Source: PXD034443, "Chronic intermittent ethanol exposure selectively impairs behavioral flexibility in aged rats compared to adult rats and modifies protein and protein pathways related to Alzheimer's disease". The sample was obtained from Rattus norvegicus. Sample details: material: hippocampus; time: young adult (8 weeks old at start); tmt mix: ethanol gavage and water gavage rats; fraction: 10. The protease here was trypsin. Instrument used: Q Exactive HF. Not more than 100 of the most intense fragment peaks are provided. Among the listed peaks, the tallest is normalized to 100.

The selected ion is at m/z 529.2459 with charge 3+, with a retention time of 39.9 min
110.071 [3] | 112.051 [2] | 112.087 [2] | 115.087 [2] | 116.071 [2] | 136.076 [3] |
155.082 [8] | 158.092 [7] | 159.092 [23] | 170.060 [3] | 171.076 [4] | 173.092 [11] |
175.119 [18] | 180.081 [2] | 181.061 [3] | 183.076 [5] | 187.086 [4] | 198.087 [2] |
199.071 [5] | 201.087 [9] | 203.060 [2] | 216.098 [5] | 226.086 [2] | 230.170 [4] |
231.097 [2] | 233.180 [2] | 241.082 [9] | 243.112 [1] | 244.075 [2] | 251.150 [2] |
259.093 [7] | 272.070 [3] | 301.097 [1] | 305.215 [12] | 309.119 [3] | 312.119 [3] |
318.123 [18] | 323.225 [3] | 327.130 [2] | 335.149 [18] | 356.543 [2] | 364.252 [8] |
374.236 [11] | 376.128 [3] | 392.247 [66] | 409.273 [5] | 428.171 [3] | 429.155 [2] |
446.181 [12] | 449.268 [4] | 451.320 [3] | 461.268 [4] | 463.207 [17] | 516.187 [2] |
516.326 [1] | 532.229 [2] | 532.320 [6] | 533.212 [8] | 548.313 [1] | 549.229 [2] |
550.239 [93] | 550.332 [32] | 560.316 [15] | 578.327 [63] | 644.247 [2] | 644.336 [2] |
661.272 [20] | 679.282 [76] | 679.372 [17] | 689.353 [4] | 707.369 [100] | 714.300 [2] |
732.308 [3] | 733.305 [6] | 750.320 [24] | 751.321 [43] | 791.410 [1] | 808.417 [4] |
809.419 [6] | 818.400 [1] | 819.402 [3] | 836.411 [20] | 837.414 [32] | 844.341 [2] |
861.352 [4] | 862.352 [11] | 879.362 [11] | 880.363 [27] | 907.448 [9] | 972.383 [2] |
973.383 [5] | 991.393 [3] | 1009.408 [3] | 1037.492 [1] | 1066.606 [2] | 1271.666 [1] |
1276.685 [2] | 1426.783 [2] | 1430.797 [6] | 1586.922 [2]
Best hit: (+304.21)-SWEEAESQC(+57.02)R (confidence 0.99)
Modifications: a TMTpro tag on the N-terminus and carbamidomethylation on C9; Chemical formula: C59[13C]7H101N17[15N]2O24S; Theoretical neutral mass: 1584.7163 Da; Error: -0.3 ppm; Intensity explained: 73%; Backbone bonds with an ion: 9 of 9; From protein: Brevican core protein (Bcan, P55068); Organism: Rattus norvegicus; Precursor neutral mass: 1584.716 Da
Marked peaks: 175.12 [y1] | 335.15 [y2] | 463.21 [y3] | 550.24 [y4] | 679.28 [y5] | 750.32 [y6] | 879.36 [y7] | 392.25 [b1] | 578.33 [b2] | 707.37 [b3] | 836.41 [b4] | 907.45 [b5] | 158.09 [y1-NH3] | 318.12 [y2-NH3] | 446.18 [y3-NH3] | 532.23 [y4-H2O] | 533.21 [y4-NH3] | 661.27 [y5-H2O] | 732.31 [y6-H2O] | 861.35 [y7-H2O] | 560.32 [b2-H2O] | 689.35 [b3-H2O] | 818.40 [b4-H2O] | 364.25 [a1] | 550.33 [a2] | 679.37 [a3] | 808.42 [a4] | 173.09 [EA-CO internal] | 183.08 [EA-H2O internal] | 198.09 [SQ-H2O internal] | 201.09 [EA internal] | 216.10 [SQ internal] | 231.10 [EE-CO internal] | 241.08 [EE-H2O internal] | 259.09 [EE internal] | 376.13 [SQC(+57.02) internal] | 112.09 [immonium R-NH3] | 159.09 [immonium W] | 305.22 [cleaved tag]